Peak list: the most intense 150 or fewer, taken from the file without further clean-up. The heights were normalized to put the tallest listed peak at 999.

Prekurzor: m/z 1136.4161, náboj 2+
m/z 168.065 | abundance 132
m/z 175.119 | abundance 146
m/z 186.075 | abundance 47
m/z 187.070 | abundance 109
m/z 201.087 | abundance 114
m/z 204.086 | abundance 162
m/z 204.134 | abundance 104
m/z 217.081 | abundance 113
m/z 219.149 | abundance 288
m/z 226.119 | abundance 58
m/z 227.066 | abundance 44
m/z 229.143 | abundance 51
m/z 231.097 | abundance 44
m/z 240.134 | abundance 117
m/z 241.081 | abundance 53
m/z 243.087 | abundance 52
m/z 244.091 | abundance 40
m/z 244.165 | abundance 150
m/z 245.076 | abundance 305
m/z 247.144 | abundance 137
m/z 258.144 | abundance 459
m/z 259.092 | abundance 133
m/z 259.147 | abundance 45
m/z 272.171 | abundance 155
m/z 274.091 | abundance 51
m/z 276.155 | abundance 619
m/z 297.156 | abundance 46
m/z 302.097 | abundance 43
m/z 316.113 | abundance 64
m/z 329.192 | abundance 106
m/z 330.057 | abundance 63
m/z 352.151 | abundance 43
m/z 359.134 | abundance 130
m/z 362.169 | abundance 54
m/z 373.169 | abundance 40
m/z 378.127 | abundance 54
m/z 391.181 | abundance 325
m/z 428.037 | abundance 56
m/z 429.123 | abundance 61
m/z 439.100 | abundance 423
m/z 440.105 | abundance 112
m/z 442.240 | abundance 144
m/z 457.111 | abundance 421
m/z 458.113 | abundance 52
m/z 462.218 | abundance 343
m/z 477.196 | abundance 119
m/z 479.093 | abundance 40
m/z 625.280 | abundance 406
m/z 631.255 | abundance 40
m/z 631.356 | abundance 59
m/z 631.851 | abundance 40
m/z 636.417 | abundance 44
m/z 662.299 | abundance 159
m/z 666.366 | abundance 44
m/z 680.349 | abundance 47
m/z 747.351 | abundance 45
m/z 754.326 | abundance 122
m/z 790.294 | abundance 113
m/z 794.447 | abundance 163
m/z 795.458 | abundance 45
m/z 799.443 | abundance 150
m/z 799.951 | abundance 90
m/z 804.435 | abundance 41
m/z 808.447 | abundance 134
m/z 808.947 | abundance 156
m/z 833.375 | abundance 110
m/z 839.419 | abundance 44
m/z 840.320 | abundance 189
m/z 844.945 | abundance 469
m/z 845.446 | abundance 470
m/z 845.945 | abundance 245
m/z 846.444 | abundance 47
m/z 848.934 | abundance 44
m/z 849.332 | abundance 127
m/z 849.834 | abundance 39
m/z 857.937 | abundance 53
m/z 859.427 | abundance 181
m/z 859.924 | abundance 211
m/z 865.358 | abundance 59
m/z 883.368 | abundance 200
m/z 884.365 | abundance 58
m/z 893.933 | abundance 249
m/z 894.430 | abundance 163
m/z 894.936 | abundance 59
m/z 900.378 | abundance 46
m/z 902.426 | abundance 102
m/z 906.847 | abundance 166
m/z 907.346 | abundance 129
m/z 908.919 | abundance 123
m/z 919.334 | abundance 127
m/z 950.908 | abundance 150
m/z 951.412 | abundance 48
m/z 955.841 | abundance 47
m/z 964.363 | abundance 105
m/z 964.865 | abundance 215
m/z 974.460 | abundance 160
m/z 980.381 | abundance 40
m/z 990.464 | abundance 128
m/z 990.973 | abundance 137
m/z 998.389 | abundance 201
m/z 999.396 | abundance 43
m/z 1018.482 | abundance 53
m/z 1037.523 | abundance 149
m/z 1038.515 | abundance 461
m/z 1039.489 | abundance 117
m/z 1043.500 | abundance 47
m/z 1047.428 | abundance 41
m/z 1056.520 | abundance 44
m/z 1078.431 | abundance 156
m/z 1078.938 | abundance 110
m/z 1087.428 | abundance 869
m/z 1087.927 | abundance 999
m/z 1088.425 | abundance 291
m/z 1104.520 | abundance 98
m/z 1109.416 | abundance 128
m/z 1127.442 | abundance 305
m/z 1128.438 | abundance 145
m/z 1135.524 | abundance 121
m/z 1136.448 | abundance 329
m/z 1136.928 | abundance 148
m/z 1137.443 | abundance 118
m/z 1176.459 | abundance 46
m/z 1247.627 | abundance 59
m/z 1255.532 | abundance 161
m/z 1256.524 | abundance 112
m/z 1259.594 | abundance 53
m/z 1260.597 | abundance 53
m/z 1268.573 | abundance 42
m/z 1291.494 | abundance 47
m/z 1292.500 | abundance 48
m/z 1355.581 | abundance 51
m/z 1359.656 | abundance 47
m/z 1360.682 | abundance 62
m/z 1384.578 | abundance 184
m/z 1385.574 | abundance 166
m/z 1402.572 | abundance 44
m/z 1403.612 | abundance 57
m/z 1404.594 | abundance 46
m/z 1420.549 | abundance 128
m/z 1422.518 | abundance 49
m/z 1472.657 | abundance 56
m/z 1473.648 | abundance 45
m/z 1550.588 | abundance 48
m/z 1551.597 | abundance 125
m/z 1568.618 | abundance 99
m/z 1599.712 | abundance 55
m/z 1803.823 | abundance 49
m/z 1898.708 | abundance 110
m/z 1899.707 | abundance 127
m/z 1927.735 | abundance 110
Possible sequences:
#1 VFDDES[Phospho]DEKEDEEYADEK: 0.99
Formula: C91H131N20O46P
Calculated mass: 2270.8264 Da
Precursor error: -3.8 ppm
Intensity explained: 47%
Cleavages seen: 13 of 17
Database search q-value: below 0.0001
Protein match: 17S U2 SnRNP complex component HTATSF1 (EGK_20983, A0A8J8XPK0)
Protein positions: 637-654
Observed mass: 2270.818 Da
Residues whose order the peaks leave open: V1-F2, E5-D7, E17-K18
Assigned peaks: int AD = 187.07, int DE-CO = 217.08, a2 = 219.15, int DE-H2O = 227.07, int EE-CO = 231.10, int EE-H2O = 241.08, int DE = 245.08, b2 = 247.14, y2-H2O = 258.14, int EE = 259.09, y2-H2O 13C = 259.15, y2 = 276.16, int ADE = 316.11, b3 = 362.17, y3-H2O = 373.17, int FDD = 378.13, y3 = 391.18, y4 = 462.22, b4 = 477.20, y5 = 625.28, y6 = 754.33, b7-H3PO4 = 790.29, y14-H3PO4^2+ = 849.33, y14-H3PO4^2+ 13C = 849.83, y7-H2O = 865.36, y7 = 883.37, y7 13C = 884.37, y15-H3PO4^2+ = 906.85, y15-H3PO4^2+ 13C = 907.35, b8-H3PO4 = 919.33, y15^2+ = 955.84, y16-H3PO4^2+ = 964.36, y16-H3PO4^2+ 13C = 964.87, y8-H2O = 980.38, y8 = 998.39, y8 13C = 999.40, b9-H3PO4 = 1047.43, precursor-H3PO4^2+ = 1087.43, precursor-H3PO4^2+ 13C = 1087.93, precursor-H3PO4^2+ 13C2 = 1088.43, y9-H2O = 1109.42, y9 = 1127.44, y9 13C = 1128.44, b10-H3PO4 = 1176.46, y10 = 1255.53, b11-H3PO4 = 1291.49, b11-H3PO4 13C = 1292.50, y11 = 1384.58, y11 13C = 1385.57, b12-H3PO4 = 1420.55, y13-H3PO4 = 1568.62, b16-H3PO4 = 1898.71, b16-H3PO4 13C = 1899.71, y16-H3PO4 = 1927.74

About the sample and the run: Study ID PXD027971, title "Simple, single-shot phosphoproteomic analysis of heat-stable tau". The study's record names Macaca mulatta and Rattus norvegicus. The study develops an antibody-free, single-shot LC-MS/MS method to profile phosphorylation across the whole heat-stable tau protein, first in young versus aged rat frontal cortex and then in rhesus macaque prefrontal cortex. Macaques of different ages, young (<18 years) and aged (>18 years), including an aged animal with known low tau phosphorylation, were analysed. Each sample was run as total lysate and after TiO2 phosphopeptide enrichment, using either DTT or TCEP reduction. Sample details: material: dorsolateral prefrontal cortex; time: 25.3 years of age; age group: aged; extract: heat-stable fraction, TiO2 phosphopeptide enrichment. Protein digestion was performed with trypsin. Which instrument? Q Exactive.